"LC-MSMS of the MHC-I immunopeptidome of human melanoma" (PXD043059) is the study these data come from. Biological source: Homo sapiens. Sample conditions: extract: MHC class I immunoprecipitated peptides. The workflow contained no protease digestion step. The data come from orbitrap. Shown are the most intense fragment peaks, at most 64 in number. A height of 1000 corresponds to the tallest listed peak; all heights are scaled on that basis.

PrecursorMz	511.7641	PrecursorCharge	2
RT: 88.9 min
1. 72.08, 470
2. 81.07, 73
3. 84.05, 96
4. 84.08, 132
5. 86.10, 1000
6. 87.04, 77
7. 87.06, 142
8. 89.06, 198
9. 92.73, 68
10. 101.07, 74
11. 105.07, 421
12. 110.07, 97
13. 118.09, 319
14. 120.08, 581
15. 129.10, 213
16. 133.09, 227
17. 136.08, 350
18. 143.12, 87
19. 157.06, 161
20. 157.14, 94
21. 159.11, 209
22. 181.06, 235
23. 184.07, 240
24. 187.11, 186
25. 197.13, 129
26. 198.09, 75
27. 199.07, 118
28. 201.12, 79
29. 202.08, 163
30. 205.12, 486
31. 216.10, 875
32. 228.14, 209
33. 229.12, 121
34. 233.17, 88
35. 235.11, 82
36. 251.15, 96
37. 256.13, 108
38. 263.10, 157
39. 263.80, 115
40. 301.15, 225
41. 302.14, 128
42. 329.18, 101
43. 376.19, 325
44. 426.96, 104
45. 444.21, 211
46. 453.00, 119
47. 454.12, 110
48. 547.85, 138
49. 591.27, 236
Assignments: 118.09 -> y1 +V, 205.12 -> y2 +S, 216.10 -> b2 +SQ, 329.18 -> b3 +I, 444.21 -> b4 +D, 591.27 -> b5 +F, 187.11 -> y2-H2O, 301.15 -> y3-H2O, 302.14 -> y3-NH3, 198.09 -> b2-H2O, 199.07 -> b2-NH3, 184.07 -> internal NS-H2O, 201.12 -> internal ID-CO, 202.08 -> internal NS, 228.14 -> internal LN, 229.12 -> internal ID, 263.10 -> internal DF, 376.19 -> internal IDF, 72.08 -> immonium V, 84.05 -> immonium Q-NH3, 86.10 -> immonium L/I, 87.06 -> immonium N, 101.07 -> immonium Q, 120.08 -> immonium F
Peptide candidates:
1) SQIDFLNSV: 0.99
Modified residues: none
Chemical formula: C45H71N11O16
Monoisotopic mass: 1021.5080 Da
Mass error: +5.5 ppm
Intensity explained: 64%
Backbone bonds with an ion: 6 of 8
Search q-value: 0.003
Protein match: CAP-Gly domain-containing linker protein 1 (CLIP1, P30622)
Taxon: Homo sapiens